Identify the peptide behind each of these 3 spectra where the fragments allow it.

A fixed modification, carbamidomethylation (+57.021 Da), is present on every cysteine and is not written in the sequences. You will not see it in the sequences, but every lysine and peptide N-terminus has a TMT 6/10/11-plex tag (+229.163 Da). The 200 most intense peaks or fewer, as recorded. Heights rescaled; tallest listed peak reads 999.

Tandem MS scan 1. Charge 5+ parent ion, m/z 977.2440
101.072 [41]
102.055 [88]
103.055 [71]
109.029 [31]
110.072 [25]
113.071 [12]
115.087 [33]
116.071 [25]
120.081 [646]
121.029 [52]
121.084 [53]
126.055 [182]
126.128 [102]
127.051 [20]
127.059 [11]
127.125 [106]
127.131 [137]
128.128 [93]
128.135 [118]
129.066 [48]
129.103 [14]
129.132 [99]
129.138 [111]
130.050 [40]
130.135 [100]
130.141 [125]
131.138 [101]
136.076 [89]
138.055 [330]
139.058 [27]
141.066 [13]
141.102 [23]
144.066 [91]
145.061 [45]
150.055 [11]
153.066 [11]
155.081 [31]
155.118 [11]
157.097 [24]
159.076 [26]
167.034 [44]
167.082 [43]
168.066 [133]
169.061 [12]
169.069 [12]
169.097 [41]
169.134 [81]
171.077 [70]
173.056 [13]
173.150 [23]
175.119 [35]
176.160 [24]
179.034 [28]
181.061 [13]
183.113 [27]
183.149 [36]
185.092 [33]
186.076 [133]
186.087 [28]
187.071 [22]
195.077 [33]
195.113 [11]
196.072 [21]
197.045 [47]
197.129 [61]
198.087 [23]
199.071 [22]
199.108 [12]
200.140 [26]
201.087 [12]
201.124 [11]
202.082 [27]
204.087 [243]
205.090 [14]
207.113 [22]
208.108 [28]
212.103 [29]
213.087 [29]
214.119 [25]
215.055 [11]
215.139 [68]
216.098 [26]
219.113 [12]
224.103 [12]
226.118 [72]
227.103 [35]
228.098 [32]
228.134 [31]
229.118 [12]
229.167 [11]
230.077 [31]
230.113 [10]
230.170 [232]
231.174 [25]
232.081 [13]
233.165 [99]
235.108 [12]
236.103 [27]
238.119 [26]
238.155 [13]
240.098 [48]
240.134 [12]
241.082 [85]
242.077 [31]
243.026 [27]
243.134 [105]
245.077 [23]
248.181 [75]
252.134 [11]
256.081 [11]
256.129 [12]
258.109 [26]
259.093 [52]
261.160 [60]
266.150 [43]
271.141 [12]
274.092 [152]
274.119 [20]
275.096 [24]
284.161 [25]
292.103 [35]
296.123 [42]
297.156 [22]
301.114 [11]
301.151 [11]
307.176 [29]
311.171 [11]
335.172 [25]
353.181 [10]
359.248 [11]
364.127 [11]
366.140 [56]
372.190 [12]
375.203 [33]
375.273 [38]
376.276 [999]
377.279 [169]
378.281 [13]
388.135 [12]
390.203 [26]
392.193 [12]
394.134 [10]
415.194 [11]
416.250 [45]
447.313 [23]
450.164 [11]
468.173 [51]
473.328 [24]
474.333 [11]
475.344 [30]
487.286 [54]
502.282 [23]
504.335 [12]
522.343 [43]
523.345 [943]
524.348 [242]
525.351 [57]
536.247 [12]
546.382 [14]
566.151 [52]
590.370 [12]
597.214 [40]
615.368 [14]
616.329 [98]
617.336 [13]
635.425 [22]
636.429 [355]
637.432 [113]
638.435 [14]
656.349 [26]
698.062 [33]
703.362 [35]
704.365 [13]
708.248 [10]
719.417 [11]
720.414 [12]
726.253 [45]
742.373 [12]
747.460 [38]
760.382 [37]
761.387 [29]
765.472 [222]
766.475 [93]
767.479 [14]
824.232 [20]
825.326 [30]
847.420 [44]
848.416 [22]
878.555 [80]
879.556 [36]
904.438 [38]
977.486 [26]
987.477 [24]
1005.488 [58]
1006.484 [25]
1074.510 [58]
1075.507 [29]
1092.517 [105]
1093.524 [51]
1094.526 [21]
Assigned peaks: no ion series assigned
Proposed sequence: unknown

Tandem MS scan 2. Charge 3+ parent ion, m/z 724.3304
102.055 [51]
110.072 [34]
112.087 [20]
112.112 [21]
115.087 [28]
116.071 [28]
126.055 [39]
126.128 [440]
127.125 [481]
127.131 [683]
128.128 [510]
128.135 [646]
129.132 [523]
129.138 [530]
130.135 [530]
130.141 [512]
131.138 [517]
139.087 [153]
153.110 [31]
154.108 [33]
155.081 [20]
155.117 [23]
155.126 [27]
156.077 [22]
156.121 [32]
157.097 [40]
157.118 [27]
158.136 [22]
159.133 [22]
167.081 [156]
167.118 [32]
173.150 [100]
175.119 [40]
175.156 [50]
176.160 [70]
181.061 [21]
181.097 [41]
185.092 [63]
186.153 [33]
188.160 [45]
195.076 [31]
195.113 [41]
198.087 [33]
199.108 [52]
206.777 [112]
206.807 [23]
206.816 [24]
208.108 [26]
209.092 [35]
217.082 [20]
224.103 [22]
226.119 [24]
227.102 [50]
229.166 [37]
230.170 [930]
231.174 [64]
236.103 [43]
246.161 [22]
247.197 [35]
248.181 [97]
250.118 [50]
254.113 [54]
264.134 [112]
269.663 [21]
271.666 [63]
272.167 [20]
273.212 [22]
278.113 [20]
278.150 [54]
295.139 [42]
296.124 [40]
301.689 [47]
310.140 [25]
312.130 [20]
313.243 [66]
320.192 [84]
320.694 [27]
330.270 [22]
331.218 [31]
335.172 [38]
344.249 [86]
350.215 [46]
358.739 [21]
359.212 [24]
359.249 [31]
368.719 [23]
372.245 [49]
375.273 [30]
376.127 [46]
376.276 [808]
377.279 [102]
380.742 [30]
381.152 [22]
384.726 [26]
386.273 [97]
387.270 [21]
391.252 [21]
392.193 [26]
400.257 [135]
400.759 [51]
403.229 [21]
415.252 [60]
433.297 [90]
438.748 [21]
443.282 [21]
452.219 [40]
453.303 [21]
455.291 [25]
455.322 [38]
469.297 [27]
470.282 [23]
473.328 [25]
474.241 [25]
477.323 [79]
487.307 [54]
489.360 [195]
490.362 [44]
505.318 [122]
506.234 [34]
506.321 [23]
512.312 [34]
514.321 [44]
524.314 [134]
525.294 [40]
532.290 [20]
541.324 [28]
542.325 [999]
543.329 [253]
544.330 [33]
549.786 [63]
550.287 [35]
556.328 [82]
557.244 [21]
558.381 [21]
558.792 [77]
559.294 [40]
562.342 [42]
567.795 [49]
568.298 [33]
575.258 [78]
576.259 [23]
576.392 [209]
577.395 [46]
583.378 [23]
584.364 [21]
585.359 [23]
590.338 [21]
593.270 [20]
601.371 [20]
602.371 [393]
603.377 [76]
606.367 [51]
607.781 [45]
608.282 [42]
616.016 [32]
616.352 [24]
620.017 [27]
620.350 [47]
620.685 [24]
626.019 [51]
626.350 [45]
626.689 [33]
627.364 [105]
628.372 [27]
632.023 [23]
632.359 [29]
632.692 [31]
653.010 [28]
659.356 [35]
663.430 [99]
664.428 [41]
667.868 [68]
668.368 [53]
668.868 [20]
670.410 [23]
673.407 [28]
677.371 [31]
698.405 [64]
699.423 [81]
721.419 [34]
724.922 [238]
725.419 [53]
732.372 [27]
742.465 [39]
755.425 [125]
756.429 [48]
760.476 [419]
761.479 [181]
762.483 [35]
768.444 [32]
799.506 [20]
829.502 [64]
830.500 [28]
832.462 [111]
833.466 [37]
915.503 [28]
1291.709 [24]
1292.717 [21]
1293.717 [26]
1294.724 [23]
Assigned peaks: no ion series assigned
Proposed sequence: no reliable match

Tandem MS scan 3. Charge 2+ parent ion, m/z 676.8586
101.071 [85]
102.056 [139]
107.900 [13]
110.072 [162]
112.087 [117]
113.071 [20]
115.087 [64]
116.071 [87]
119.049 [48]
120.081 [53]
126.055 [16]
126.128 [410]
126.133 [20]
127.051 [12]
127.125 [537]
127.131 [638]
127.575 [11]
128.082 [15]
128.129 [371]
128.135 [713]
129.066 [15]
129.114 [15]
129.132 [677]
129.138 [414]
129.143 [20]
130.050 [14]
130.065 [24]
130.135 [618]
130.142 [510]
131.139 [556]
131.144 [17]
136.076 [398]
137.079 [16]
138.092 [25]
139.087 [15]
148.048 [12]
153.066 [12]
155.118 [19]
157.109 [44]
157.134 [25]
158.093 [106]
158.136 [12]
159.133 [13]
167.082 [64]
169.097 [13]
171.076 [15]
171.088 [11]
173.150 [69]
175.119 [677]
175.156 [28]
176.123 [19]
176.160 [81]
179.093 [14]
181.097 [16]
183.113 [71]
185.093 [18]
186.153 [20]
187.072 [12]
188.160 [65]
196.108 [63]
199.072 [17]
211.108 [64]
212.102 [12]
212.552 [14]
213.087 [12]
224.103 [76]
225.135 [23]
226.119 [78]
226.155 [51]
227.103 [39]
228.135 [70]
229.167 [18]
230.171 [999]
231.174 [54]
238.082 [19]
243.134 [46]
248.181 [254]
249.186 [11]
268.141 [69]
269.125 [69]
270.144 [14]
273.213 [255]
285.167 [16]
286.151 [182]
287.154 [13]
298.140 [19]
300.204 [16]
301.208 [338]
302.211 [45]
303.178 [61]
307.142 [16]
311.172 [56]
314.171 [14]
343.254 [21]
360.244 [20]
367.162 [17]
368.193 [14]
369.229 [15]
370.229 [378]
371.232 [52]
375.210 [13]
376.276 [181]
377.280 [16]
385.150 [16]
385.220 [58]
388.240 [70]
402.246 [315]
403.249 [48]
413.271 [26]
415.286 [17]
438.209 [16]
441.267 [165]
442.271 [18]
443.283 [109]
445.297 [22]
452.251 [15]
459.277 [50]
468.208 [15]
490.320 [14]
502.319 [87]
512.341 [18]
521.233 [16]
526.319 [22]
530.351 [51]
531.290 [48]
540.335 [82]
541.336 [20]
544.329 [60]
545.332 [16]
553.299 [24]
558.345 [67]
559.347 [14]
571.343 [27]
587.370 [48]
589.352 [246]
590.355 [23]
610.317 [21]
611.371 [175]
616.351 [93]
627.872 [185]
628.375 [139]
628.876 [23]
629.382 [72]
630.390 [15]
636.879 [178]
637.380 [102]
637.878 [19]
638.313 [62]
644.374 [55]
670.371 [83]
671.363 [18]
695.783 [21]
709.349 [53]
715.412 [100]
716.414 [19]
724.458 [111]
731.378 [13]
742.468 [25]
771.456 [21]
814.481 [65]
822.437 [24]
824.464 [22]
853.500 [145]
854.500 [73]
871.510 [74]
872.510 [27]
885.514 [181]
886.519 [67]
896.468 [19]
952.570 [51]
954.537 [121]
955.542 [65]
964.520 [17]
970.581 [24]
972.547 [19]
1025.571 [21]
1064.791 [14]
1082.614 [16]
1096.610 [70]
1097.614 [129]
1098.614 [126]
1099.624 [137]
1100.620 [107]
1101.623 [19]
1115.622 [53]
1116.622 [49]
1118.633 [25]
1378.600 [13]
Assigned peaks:
m/z 175.119: y1 +R
m/z 303.178: y2 +Q
m/z 402.246: y3 +V
m/z 531.290: y4 +E
m/z 644.374: y5 +L
m/z 715.412: y6 +A
m/z 814.481: y7 +V
m/z 885.514: y8 +A
m/z 301.208: b1 +A
m/z 468.208: b2 +S[+79.9663]
m/z 638.313: b4 +AV
m/z 709.349: b5 +A
m/z 822.437: b6 +L
m/z 157.109: y1-18
m/z 158.093: y1-17
m/z 285.167: y2-18
m/z 286.151: y2-17
m/z 385.220: y3-17
m/z 954.537: y9-98
m/z 370.229: b2-98
m/z 441.267: b3-98
m/z 521.233: b3-18
m/z 540.335: b4-98
m/z 611.371: b5-98
m/z 724.458: b6-98
m/z 853.500: b7-98
m/z 952.570: b8-98
m/z 273.213: a1
m/z 610.317: a4
m/z 627.872: parent-98^2+
m/z 228.135: int VQ
m/z 243.134: int LE
m/z 314.171: int ALE
m/z 101.071: Imm-Q
m/z 102.056: Imm-E
m/z 112.087: Imm-R-17
m/z 129.114: Imm-R
m/z 230.171: cleaved tag
m/z 126.128: reporter ion
m/z 126.133: reporter ion
m/z 127.125: reporter ion
m/z 127.131: reporter ion
m/z 128.129: reporter ion
m/z 128.135: reporter ion
m/z 129.132: reporter ion
m/z 129.138: reporter ion
m/z 129.143: reporter ion
m/z 130.135: reporter ion
m/z 130.142: reporter ion
m/z 131.139: reporter ion
m/z 131.144: reporter ion
m/z 176.123: y1 isotope
m/z 231.174: cleaved tag isotope
m/z 287.154: y2-17 isotope
m/z 302.211: b1 isotope
m/z 371.232: b2-98 isotope
m/z 403.249: y3 isotope
m/z 442.271: b3-98 isotope
m/z 541.336: b4-98 isotope
m/z 628.375: parent-98^2+ isotope
m/z 628.876: parent-98^2+ 2nd isotope
m/z 716.414: y6 isotope
m/z 854.500: b7-98 isotope
m/z 886.519: y8 isotope
m/z 955.542: y9-98 isotope
Proposed sequence: AS[+79.9663]AVALEVQR (0.99)
Bonds covered: 9 of 9

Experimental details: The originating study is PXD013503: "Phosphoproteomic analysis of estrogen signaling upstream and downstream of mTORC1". Species of origin: Homo sapiens. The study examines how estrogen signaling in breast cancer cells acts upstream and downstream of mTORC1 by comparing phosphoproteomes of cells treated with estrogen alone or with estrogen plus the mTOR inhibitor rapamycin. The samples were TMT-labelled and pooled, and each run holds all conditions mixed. MS instrument: Q Exactive.